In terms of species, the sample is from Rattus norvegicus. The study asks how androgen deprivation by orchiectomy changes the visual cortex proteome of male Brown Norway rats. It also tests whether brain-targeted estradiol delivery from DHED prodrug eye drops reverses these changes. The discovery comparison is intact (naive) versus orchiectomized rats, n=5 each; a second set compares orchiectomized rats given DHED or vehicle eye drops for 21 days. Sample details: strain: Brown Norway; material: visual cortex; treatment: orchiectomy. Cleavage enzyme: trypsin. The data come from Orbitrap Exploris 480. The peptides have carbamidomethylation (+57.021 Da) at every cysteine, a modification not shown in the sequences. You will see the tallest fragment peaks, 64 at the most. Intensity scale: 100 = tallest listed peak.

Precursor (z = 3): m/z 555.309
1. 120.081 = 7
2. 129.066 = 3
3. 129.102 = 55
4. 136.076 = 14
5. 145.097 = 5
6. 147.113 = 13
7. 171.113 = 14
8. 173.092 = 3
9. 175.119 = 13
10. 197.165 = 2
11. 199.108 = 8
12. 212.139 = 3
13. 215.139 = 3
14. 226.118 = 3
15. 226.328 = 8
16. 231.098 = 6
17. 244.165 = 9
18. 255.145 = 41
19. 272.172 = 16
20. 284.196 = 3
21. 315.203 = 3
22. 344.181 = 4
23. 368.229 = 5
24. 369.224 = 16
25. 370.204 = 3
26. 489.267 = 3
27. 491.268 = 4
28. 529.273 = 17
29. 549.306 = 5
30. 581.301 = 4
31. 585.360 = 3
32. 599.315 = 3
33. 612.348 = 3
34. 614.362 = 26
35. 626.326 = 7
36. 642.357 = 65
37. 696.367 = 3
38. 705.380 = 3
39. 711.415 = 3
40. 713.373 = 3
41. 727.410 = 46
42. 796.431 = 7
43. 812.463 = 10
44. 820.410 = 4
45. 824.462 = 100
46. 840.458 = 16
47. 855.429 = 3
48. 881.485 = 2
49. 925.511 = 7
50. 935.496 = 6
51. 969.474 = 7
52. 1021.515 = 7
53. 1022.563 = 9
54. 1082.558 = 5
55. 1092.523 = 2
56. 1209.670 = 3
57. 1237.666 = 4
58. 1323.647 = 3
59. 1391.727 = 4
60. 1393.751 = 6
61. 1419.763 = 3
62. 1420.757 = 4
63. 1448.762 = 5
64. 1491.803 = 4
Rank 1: SRTPSLPTPPTREPK
Conf.: 99%
Modified residues: none | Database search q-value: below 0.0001 | Precursor neutral mass: 1662.905 Da | Order taken from the database: S1-S5, P10-E13
Peak assignments:
147.11: y1 +K
244.17: y2 +P
727.41: y6
824.46: y7 +P
925.51: y8 +T
1022.56: y9 +P
529.27: b5
642.36: b6 +L
370.20: b7²⁺ +P
840.46: b8 +T
1420.76: b13
129.10: y1-H2O
612.35: y5-H2O
614.36: a6
812.46: a8
549.31: prec-H2O³⁺
171.11: int TP-CO
199.11: int TP
581.30: int PPTRE